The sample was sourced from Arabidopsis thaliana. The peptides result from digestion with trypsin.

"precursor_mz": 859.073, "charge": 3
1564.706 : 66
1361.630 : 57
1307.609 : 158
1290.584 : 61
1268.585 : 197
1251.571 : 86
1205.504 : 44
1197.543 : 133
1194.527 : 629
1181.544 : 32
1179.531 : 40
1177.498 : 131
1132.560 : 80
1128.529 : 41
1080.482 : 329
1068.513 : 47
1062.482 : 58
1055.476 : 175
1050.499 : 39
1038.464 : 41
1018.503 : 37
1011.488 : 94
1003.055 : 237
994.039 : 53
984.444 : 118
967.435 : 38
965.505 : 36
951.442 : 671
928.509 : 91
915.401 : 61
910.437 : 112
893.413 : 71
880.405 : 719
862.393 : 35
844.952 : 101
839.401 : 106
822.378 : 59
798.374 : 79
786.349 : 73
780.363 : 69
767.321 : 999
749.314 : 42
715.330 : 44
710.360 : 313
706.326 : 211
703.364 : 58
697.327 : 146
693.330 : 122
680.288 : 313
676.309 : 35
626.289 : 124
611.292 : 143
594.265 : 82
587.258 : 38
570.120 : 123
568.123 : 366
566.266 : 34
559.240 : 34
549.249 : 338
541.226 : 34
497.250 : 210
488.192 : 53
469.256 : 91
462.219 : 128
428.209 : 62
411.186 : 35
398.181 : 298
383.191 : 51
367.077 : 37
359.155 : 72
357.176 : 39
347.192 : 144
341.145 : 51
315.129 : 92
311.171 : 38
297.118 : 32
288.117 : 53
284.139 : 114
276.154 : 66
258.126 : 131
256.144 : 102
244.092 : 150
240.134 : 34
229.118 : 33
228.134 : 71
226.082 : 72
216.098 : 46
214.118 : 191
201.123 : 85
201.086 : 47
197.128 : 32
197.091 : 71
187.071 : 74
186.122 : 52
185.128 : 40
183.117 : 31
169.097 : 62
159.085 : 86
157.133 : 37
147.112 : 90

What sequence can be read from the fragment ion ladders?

The precursor appears at m/z 859.073 with charge 3+; its neutral mass is 2574.197 Da.

The y series goes from the C-terminus, and its starting value is water plus a proton (19.018):
y1 147.112: +128.094 = K
y2 276.154: +129.042 = E
y3 347.192: +71.038 = A
y4 462.219: +115.027 = D
y5 549.249: +87.030 = S
y6 680.288: +131.039 = M
y7 767.321: +87.033 = S
y8 880.405: +113.084 = L/I
y9 951.442: +71.037 = A
y10 1080.482: +129.040 = E
y11 1194.527: +114.045 = N
y12 1307.609: +113.082 = L/I
y? 1564.706: +257.097 = a gap, perhaps A + W, or E + Q
From: last y ion; to: whole peptide (MH+); difference: 1010.50 = a stretch of undetermined residues

The b ladder begins at 1.007 (a proton) and is read from the N-terminus:
b2 214.118: +213.111 = a gap, perhaps G + R, or N + V
b3 311.171: +97.053 = P
b4 497.250: +186.079 = W
b5 611.292: +114.042 = N
b6 710.360: +99.068 = V
b7 839.401: +129.041 = E
b8 910.437: +71.036 = A
b9 1011.488: +101.051 = T
b10 1068.513: +57.025 = G
b11 1197.543: +129.030 = E
b12 1268.585: +71.042 = A

Partial sequence: {213.111}PWNVEATGEALNEALSMSDAEK. L stands for leucine or isoleucine, which have the same mass.

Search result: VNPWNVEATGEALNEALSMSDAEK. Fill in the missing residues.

213.111 = VN (calculated 213.111)
Total: 2574.191 Da calculated, 2574.197 Da from the precursor.

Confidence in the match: confident, 99%
Explained peaks: y1 at 147.112, y2 at 276.154, y3 at 347.192, y4 at 462.219, y5 at 549.249, y6 at 680.288, y7 at 767.321, y8 at 880.405, y9 at 951.442, y10 at 1080.482, y11 at 1194.527, y12 at 1307.609, y15 at 1564.706, y22++ at 1181.544, b2 at 214.118, b3 at 311.171, b4 at 497.250, b5 at 611.292, b6 at 710.360, b7 at 839.401, b8 at 910.437, b9 at 1011.488, b10 at 1068.513, b11 at 1197.543, b12 at 1268.585, y7-H2O at 749.314, y8-H2O at 862.393, y10-H2O at 1062.482, y11-NH3 at 1177.498, y12-NH3 at 1290.584, y13-NH3 at 1361.630, b2-NH3 at 197.091, b5-NH3 at 594.265, b6-NH3 at 693.330, b7-NH3 at 822.378, b8-NH3 at 893.413, b10-H2O at 1050.499, b11-H2O at 1179.531, a2 at 186.122, a4 at 469.256, AL-CO internal at 157.133, AL internal at 185.128, GE internal at 187.071, EA internal at 201.086, LS internal at 201.123, NE-CO internal at 216.098, NE-H2O internal at 226.082, LN internal at 228.134, VE internal at 229.118, NE internal at 244.092, PW-CO internal at 256.144, PW internal at 284.139, TGE internal at 288.117, NEA-H2O internal at 297.118, NEA internal at 315.129, LNE internal at 357.176, EATG internal at 359.155, NPW internal at 398.181, EALN internal at 428.209, PWNVE internal at 626.289, PWNVEA internal at 697.327